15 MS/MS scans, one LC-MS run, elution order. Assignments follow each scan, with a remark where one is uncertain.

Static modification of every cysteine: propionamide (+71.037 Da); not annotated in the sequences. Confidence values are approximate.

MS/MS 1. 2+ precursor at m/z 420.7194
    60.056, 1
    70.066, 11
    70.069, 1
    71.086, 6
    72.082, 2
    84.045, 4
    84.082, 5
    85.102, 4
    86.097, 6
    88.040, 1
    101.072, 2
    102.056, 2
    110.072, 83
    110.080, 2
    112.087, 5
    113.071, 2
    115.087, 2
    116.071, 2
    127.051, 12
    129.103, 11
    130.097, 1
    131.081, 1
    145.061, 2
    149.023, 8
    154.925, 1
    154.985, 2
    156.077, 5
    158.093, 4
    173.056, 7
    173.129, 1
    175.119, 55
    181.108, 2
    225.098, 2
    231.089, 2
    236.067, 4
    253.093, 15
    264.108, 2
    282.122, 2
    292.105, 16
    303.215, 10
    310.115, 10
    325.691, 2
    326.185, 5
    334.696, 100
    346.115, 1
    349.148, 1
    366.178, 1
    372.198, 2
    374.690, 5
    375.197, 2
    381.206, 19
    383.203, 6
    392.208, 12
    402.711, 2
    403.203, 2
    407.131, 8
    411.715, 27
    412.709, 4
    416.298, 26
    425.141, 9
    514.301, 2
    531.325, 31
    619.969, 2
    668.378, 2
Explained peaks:
ion	m/z
y2	303.215
y4	531.325
y5	668.378
y5²⁺	334.696
b2	173.056
b3	310.115
y1-H2O	129.103
y4-NH3	514.301
y5-H2O²⁺	325.691
y5-NH3²⁺	326.185
b3-H2O	292.105
a1	88.040
a2	145.061
a3	282.122
prec-H2O²⁺	411.715
internal-HVE	366.178
Imm-V	72.082
Imm-E-H2O	84.045
Imm-K-NH3	84.082
Imm-E	102.056
Imm-H	110.072
Imm-R-NH3	112.087
Candidates, best first:
1. DGHVERK - less likely, 35%
Observed mass: 839.424 Da

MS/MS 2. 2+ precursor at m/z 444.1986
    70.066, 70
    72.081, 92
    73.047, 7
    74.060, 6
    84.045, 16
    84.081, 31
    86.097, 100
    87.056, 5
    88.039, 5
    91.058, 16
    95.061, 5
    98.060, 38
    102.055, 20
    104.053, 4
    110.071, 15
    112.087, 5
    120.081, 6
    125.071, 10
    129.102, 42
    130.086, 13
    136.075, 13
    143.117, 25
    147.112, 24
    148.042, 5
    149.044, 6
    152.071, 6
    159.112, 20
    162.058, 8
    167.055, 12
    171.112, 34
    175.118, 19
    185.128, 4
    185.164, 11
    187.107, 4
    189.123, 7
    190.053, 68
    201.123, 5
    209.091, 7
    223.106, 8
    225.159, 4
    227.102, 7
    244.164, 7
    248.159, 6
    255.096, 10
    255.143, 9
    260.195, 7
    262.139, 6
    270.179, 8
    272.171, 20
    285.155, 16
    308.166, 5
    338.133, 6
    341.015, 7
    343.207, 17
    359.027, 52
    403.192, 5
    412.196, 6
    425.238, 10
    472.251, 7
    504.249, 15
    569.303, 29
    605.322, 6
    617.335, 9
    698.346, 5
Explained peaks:
ion	m/z
y1	175.118
y2	272.171
y3	343.207
y4	472.251
y5	569.303
y5²⁺	285.155
y6	698.346
b1	190.053
y2-NH3	255.143
b2-CH4SO	255.096
a1	162.058
prec-CH4SO²⁺	412.196
Imm-P	70.066
Imm-E-H2O	84.045
Imm-E	102.055
Imm-M	104.053
Imm-R-NH3	112.087
Candidates, best first:
1. (ac)-M(ox)EPEAPR - almost certain, 99%
Theoretical neutral mass: 886.3855 Da
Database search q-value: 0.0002
Species: Homo sapiens
Observed mass: 886.383 Da

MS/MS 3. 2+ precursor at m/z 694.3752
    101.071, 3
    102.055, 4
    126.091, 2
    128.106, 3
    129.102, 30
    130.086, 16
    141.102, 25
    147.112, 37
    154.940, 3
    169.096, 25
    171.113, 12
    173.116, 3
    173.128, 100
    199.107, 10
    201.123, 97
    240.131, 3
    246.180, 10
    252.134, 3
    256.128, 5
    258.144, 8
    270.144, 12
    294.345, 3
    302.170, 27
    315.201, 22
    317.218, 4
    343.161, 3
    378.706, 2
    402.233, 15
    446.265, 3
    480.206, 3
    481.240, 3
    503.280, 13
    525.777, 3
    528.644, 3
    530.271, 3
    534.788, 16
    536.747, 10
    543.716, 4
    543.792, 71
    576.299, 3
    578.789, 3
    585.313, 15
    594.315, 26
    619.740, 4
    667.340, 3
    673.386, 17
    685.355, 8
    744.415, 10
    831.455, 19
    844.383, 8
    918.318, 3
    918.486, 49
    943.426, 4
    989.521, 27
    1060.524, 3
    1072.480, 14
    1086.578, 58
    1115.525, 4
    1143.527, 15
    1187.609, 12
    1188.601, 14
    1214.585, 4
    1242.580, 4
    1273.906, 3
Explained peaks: no ion series assigned
Candidates, best first: no reliable match
Observed mass: 1386.736 Da

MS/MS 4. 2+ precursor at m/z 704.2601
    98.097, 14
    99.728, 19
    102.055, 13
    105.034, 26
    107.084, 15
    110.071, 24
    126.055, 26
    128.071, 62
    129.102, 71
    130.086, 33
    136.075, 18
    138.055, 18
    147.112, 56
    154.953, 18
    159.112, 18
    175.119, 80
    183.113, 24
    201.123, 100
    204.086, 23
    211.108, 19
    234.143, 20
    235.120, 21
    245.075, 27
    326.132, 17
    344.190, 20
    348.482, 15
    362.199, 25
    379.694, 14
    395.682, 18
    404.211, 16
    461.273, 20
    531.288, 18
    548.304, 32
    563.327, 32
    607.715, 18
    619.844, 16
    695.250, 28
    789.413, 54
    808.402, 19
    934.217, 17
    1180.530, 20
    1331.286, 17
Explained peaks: no ion series assigned
Candidates, best first: unknown
Observed mass: 1406.506 Da

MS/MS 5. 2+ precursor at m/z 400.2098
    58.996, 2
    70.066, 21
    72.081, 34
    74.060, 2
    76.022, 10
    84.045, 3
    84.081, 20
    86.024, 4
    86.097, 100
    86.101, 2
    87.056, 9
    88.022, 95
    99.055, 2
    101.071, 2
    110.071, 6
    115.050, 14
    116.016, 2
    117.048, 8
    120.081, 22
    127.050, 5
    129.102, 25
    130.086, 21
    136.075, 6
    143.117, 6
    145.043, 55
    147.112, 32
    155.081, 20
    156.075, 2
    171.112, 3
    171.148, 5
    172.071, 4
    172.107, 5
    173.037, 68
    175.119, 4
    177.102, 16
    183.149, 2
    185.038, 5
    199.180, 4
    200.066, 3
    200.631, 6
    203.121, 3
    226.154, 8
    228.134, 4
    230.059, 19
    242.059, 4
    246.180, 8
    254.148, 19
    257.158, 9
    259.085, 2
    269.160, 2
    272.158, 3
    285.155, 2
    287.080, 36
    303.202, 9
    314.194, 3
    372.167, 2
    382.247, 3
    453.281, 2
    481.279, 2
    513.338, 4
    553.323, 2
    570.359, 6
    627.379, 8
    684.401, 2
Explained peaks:
ion	m/z
y1	147.112
b2	228.134
y1-H2O	129.102
y1-NH3	130.086
y2-H2O	226.154
a1	87.056
Imm-P	70.066
Imm-K-NH3	84.081
Imm-L/I	86.097
Candidates, best first:
1. NLPGCPK - about even, 60%
Observed mass: 798.405 Da

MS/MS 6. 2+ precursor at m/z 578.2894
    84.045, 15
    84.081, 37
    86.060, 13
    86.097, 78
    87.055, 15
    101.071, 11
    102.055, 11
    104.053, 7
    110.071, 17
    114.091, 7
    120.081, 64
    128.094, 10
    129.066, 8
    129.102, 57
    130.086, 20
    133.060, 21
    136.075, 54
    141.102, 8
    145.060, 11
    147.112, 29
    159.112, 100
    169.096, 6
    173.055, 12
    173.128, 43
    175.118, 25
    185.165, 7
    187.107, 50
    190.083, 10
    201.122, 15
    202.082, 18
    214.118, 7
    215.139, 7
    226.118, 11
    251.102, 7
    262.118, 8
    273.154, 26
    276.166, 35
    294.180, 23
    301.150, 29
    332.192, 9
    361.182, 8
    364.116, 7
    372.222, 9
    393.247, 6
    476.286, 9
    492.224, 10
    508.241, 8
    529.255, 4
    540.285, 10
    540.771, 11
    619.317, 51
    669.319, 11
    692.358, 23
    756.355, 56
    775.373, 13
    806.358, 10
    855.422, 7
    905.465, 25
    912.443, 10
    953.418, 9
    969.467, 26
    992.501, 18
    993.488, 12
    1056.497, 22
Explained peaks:
ion	m/z
y1	147.112
y2	294.180
y3	393.247
y4	540.285
y5	669.319
y6	756.355
y7	855.422
y8	912.443
y9	969.467
y10	1056.497
b2	187.107
b4	301.150
y1-H2O	129.102
y1-NH3	130.086
y4-CH4SO	476.286
y6-CH4SO	692.358
y9-CH4SO	905.465
y10-CH4SO	992.501
b2-H2O	169.096
b3-H2O	226.118
a2	159.112
a4	273.154
internal-SGG	202.082
internal-GGV	214.118
internal-SEM(ox)	364.116
Imm-E-H2O	84.045
Imm-K-NH3	84.081
Imm-E	102.055
Imm-M	104.053
Imm-F	120.081
Candidates, best first:
1. VSGGVSEM(ox)VFK - almost certain, 99%
Theoretical neutral mass: 1154.5642 Da
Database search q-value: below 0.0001
Species: Homo sapiens
Observed mass: 1154.564 Da

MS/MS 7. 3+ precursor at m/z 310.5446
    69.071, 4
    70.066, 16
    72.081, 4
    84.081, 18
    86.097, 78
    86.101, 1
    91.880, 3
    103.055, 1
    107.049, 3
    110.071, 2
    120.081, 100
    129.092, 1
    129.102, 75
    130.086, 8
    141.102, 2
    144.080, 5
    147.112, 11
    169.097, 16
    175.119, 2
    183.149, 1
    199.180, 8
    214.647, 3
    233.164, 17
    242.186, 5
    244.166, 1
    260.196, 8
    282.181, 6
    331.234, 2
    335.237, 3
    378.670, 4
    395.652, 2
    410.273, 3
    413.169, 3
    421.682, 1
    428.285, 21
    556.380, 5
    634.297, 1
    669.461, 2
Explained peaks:
ion	m/z
y1	147.112
y2	260.196
y3	331.234
y4	428.285
y4²⁺	214.647
y5	556.380
y6	669.461
y6²⁺	335.237
y1-H2O	129.102
y1-NH3	130.086
y2-H2O	242.186
y4-H2O	410.273
a2	233.164
internal-PA-CO	141.102
internal-PA	169.097
internal-PAI	282.181
Imm-P	70.066
Imm-K-NH3	84.081
Imm-L/I	86.097
Imm-F	120.081
Candidates, best first:
1. FILKPAIK - almost certain, 99%
Theoretical neutral mass: 928.6110 Da
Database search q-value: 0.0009
Species: Homo sapiens
Observed mass: 928.612 Da

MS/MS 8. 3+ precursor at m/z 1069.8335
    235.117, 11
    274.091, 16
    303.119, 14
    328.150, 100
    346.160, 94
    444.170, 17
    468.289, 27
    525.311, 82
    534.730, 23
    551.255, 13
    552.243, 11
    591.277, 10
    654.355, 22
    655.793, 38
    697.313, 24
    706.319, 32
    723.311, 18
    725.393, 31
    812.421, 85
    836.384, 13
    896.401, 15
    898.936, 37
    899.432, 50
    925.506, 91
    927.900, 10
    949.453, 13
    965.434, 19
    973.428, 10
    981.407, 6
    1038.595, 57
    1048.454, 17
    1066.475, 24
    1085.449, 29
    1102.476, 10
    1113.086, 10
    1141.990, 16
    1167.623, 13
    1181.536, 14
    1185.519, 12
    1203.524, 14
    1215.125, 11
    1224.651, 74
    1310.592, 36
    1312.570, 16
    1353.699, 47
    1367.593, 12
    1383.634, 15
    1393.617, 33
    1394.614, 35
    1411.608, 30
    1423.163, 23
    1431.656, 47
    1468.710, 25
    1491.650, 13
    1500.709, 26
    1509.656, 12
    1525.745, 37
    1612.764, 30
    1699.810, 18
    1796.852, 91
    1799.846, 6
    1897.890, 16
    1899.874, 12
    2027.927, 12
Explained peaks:
ion	m/z
y4	468.289
y5	525.311
y6	654.355
y7	725.393
y8	812.421
y9	925.506
y10	1038.595
y11	1167.623
y12	1224.651
y13	1353.699
y14	1468.710
y15	1525.745
y16	1612.764
y17	1699.810
y18	1796.852
y18²⁺	898.936
y19	1897.890
y19²⁺	949.453
y28²⁺	1431.656
b3	346.160
b8	896.401
b10²⁺	534.730
b11	1181.536
b11²⁺	591.277
b12	1310.592
b12²⁺	655.793
b13	1411.608
b13²⁺	706.319
b18²⁺	927.900
b21²⁺	1085.449
b22²⁺	1141.990
y28-NH3²⁺	1423.163
b3-H2O	328.150
b13-H2O	1393.617
b13-NH3	1394.614
b13-H2O²⁺	697.313
b14-NH3	1491.650
a13	1383.634
internal-HP	235.117
internal-PSSGD	444.170
internal-PTSQH	551.255
y18²⁺+i	899.432
Candidates, best first:
1. AHHPTSQHGDLETPSSGDEGEILSAEGPPVR - almost certain, 99%
Theoretical neutral mass: 3206.4865 Da
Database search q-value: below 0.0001
Species: Homo sapiens
Observed mass: 3206.479 Da

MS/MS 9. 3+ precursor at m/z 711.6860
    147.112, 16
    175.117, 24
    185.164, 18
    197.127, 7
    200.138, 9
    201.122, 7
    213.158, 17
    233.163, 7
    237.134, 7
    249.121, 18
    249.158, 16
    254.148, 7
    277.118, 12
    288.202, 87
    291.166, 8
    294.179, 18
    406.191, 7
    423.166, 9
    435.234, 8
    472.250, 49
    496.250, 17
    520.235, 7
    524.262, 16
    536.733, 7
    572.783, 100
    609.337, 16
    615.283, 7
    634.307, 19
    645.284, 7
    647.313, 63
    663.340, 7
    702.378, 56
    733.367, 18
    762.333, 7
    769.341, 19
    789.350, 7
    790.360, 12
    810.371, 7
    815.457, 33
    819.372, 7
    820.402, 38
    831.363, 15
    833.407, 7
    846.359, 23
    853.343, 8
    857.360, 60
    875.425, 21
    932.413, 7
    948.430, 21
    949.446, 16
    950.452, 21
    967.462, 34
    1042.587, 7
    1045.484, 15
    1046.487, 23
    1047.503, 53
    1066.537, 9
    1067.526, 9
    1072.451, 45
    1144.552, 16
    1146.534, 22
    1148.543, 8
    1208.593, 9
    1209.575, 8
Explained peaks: no ion series assigned
Candidates, best first: unknown
Observed mass: 2132.036 Da

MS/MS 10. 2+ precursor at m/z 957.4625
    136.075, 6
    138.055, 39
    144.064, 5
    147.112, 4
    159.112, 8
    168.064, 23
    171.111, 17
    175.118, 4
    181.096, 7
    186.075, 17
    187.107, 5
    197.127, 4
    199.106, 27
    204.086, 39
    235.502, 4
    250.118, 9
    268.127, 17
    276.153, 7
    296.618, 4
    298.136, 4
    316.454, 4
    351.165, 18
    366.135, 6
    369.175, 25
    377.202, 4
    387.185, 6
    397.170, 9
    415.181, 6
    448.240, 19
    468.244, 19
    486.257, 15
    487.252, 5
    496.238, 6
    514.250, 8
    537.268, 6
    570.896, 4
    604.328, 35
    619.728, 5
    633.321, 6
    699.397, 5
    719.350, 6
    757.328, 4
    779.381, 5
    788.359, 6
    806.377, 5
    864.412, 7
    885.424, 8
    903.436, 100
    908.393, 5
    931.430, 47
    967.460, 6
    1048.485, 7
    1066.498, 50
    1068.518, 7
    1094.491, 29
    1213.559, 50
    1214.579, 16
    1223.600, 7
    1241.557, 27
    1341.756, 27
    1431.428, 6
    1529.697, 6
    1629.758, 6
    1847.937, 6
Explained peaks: no ion series assigned
Candidates, best first: no confident match
Observed mass: 1912.910 Da

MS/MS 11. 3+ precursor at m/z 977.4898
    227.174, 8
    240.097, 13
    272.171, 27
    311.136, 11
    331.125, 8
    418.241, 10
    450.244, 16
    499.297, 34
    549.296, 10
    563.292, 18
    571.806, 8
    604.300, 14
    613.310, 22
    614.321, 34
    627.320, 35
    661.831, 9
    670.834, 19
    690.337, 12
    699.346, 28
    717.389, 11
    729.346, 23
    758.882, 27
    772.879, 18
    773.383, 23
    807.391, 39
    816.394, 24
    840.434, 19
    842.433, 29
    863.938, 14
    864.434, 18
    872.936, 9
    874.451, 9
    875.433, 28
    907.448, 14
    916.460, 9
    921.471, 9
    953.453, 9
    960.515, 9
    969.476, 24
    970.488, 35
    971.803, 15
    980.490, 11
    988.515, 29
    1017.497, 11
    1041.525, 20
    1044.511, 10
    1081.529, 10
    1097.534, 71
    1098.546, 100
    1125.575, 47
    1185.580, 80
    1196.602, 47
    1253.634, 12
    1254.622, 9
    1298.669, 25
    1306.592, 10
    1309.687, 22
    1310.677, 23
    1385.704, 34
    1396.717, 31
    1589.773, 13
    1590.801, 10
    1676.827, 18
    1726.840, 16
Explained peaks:
ion	m/z
y19²⁺	1098.546
b10	1125.575
b10²⁺	563.292
b11	1253.634
b11²⁺	627.320
b12²⁺	670.834
b14	1590.801
y9-NH3	1097.534
y10-H2O²⁺	613.310
b8-NH3	874.451
b12-H2O²⁺	661.831
Candidates, best first:
1. HIENQLGVSFQSHLPELQQFQHEGK - about even, 60%
Observed mass: 2929.448 Da

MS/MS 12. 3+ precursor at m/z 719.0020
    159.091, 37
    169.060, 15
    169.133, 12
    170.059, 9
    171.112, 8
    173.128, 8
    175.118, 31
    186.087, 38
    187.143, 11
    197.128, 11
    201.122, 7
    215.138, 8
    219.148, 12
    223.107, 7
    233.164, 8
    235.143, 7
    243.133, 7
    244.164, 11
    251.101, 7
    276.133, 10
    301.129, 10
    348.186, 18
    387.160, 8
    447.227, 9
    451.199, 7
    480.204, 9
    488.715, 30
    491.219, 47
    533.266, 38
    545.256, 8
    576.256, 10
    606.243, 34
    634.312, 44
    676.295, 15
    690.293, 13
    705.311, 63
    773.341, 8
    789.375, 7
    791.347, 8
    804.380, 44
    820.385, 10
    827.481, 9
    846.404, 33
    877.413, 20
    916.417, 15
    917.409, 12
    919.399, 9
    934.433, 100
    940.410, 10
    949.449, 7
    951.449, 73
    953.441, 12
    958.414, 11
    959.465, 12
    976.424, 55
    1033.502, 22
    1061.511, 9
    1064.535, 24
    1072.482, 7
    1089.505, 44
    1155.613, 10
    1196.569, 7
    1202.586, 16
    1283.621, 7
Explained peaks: no ion series assigned
Candidates, best first: none found
Observed mass: 2153.984 Da

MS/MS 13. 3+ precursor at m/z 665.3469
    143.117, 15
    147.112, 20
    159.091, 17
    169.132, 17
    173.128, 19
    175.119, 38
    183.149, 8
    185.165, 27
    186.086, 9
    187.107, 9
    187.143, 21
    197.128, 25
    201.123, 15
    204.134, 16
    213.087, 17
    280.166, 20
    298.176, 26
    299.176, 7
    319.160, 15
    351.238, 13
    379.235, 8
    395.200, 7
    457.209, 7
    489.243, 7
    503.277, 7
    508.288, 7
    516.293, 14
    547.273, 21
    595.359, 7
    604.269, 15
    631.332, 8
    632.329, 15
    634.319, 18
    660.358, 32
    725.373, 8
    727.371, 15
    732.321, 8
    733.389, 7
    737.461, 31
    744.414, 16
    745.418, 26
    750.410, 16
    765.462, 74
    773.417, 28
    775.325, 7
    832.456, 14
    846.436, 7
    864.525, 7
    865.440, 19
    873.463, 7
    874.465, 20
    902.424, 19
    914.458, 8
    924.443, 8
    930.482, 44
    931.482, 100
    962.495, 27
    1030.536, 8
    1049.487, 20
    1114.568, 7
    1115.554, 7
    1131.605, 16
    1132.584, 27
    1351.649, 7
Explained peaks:
ion	m/z
y1	175.119
y4	489.243
y5	604.269
y6	732.321
y8	902.424
y9	1049.487
y11²⁺	631.332
b7	733.389
b8	832.456
b16²⁺	846.436
b11-H2O	1131.605
Candidates, best first:
1. KVEGTAFVIFGIQDGEQR - highly likely, 95%
Theoretical neutral mass: 1993.0269 Da
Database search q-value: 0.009
Species: Homo sapiens
Observed mass: 1993.019 Da

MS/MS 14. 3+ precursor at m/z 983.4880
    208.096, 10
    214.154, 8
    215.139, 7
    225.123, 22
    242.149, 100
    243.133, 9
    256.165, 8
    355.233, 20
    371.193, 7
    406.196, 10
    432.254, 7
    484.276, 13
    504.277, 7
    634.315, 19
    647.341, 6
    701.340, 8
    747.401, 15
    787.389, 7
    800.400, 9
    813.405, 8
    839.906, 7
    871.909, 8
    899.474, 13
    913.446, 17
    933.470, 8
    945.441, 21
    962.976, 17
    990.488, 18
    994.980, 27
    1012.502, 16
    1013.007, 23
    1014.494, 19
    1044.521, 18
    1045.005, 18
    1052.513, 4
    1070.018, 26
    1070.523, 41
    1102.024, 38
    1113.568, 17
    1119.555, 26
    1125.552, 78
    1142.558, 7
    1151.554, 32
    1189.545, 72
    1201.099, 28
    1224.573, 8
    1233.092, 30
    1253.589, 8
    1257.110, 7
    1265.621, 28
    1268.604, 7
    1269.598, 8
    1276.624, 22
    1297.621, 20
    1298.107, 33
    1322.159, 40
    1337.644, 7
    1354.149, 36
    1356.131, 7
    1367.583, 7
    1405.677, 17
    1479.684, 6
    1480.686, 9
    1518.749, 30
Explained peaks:
ion	m/z
y4	504.277
y10	1189.545
y15²⁺	871.909
y16²⁺	945.441
y17²⁺	994.980
y18²⁺	1044.521
y19²⁺	1102.024
y20²⁺	1151.554
y21²⁺	1233.092
y22²⁺	1297.621
y23²⁺	1354.149
b2	242.149
b3	355.233
b4	484.276
b5	647.341
y7-CH4SO	813.405
y10-CH4SO	1125.552
y15-CH4SO²⁺	839.906
y16-CH4SO²⁺	913.446
y17-CH4SO²⁺	962.976
y19-CH4SO²⁺	1070.018
y20-CH4SO²⁺	1119.555
y20-H2O²⁺	1142.558
y21-CH4SO²⁺	1201.099
y21-NH3²⁺	1224.573
y22-CH4SO²⁺	1265.621
y23-CH4SO²⁺	1322.159
b2-NH3	225.123
a2	214.154
internal-LE-CO	215.139
internal-LE	243.133
internal-QLE	371.193
internal-LEY	406.196
y19-CH4SO²⁺+i	1070.523
Candidates, best first:
1. LQLEYVDVVFANRPDPNTPM(ox)EETVR - highly likely, 90%
Theoretical neutral mass: 2947.4386 Da
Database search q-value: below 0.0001
Species: Homo sapiens
Observed mass: 2947.442 Da

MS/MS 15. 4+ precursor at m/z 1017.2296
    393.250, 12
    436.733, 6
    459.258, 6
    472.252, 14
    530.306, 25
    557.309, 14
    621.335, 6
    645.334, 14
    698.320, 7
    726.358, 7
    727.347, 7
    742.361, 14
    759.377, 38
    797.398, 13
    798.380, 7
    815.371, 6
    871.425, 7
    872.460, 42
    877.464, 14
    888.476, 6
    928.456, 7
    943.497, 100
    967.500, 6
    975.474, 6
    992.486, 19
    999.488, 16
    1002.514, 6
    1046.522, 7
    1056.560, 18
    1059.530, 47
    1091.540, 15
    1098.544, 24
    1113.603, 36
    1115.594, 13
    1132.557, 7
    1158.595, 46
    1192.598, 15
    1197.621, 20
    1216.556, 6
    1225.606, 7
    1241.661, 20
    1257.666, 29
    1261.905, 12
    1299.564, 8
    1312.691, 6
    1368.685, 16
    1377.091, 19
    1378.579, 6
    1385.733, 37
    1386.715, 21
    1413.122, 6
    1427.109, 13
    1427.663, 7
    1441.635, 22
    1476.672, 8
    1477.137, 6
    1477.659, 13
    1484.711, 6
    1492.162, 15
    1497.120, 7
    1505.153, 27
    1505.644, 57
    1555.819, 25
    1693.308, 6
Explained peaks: no ion series assigned
Candidates, best first: no reliable match
Observed mass: 4064.889 Da

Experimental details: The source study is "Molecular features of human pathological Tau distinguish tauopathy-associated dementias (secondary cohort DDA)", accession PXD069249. The material is from Homo sapiens. Conditions of this sample: material: brain tissue, Brodmann area 39; extract: sarkosyl-insoluble fraction; clinical group: corticobasal degeneration. The digestion used trypsin. MS/MS on Q Exactive HF, fragmentation by HCD.